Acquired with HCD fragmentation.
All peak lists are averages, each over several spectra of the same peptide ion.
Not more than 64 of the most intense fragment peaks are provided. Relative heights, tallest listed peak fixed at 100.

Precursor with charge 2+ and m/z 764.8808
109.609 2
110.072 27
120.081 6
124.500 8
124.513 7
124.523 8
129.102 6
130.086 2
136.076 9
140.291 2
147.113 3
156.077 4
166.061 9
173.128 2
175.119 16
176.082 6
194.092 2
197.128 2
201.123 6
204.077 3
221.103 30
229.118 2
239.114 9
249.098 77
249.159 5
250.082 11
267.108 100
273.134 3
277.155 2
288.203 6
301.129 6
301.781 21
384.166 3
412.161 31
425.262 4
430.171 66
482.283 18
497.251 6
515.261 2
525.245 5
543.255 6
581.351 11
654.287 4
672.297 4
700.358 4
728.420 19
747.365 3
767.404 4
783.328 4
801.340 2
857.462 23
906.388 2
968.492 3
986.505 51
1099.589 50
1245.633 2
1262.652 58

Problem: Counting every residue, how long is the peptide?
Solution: It has 12 residues.

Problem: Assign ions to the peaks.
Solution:
ion	m/z
imm H	110.072
imm F	120.081
imm Y	136.076
y1	175.119
a2	239.114
b2-H2O	249.098
internal-YI-CO	249.159
b2	267.108
internal-HY-CO	273.134
internal-YI	277.155
y2	288.203
internal-HY	301.129
b3-H2O	412.161
y3	425.262
b3	430.171
y4	482.283
a4	515.261
b4-H2O	525.245
b4	543.255
y5	581.351
b5-H2O	654.287
b5	672.297
y11^2	700.358
y6	728.420
b6-H2O	783.328
b6	801.340
y7	857.462
y8-H2O	968.492
y8	986.505
y9	1099.589
y10-NH3	1245.633
y10	1262.652

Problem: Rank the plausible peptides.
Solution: EHYIEEFVGHLR (prob. 0.99)

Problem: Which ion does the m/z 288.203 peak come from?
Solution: You are looking at y2 at m/z 288.203, which corresponds to the last 2 residues (LR), charge 1+.

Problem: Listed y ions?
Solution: y1, y2, y3, y4, y5, y6, y7, y8, y9, y10 and y11.